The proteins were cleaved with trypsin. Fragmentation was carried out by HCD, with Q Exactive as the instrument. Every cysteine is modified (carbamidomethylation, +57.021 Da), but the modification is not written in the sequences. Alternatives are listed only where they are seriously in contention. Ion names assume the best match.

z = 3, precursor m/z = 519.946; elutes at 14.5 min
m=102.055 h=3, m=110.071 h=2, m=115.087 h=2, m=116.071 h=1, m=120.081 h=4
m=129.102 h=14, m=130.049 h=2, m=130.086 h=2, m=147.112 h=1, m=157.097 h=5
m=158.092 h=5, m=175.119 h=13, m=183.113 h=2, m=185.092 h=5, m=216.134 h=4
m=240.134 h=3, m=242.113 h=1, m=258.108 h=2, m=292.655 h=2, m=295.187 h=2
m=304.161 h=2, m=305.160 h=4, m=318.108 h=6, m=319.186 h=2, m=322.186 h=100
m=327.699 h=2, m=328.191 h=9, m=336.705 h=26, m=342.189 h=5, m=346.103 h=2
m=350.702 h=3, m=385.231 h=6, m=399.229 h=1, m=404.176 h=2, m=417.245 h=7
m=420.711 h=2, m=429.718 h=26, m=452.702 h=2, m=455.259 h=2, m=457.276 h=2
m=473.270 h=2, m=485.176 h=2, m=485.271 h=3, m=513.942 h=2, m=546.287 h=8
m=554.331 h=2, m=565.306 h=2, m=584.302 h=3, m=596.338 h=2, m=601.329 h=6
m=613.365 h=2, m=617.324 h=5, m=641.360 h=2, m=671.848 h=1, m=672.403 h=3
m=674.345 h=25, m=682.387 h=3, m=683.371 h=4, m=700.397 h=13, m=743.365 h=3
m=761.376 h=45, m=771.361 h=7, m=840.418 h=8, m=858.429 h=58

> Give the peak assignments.
y1+ +R = 175.12, y2+ +E = 304.16, y3+ +L = 417.25, y4+ +E = 546.29, y5+ +A = 617.32, y6+ +G = 674.35, y7+ +S = 761.38, y8+ +P = 858.43, y8++ = 429.72, y12++ = 671.85, b2+ +SK = 216.13, b4+ +KE = 473.27, b5+ +Q = 601.33, b6+ +V = 700.40, b6++ = 350.70, b7++ +P = 399.23, y1-NH3+ = 158.09, y7-H2O+ = 743.37, y8-H2O+ = 840.42, y8-H2O++ = 420.71, b4-H2O+ = 455.26, b5-NH3+ = 584.30, b5-NH3++ = 292.66, b6-H2O+ = 682.39, b6-NH3+ = 683.37, b6-NH3++ = 342.19, a6+ = 672.40, precursor-H2O+++ = 513.94, int(PS-CO) = 157.10, int(PS) = 185.09, int(PSG) = 242.11, int(EQ) = 258.11, int(KEQV) = 485.27, imm E = 102.06

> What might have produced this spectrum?
SKKEQVPSGAELER
Confidence: very high, 98%
Close rivals: none